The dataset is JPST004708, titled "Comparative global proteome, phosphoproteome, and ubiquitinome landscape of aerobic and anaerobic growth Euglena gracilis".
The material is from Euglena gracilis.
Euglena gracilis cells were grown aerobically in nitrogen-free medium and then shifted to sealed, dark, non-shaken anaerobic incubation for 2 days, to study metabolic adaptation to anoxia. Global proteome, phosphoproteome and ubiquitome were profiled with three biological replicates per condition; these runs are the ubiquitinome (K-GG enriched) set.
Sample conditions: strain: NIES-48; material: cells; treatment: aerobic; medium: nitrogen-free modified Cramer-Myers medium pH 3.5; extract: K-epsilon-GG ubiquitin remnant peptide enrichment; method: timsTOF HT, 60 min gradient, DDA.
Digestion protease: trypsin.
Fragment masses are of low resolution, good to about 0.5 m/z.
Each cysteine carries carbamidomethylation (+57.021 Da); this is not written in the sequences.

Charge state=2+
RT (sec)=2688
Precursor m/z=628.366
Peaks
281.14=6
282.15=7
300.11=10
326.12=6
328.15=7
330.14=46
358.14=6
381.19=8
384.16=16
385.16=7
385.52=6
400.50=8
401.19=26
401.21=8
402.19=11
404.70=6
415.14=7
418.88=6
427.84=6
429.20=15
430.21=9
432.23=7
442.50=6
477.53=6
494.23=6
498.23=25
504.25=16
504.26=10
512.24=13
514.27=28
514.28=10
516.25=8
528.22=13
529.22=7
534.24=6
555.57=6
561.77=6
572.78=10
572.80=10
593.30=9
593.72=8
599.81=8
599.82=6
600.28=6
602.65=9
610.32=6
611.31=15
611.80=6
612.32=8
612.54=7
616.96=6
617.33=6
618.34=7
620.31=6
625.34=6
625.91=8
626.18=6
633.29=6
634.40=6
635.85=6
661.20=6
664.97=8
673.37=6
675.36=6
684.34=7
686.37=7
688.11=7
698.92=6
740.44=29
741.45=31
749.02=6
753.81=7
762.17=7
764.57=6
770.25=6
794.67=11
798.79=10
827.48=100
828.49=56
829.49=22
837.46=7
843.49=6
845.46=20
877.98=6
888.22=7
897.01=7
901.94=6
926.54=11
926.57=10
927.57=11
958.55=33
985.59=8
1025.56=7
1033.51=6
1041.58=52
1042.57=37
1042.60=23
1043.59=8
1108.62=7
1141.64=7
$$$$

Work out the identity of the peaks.
401.19 y3
514.27 y4
740.44 y6
827.48 y7
926.54 y8
1041.58 y9
330.14 b3
429.20 b4
516.25 b5
384.16 y3-NH3
610.32 y5-NH3
498.23 b5-H2O
611.31 b6-H2O
837.46 b8-H2O
828.49 y7 M+1
1042.57 y9 M+1

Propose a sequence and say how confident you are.
TLDVSIIIPER
ID confidence: very high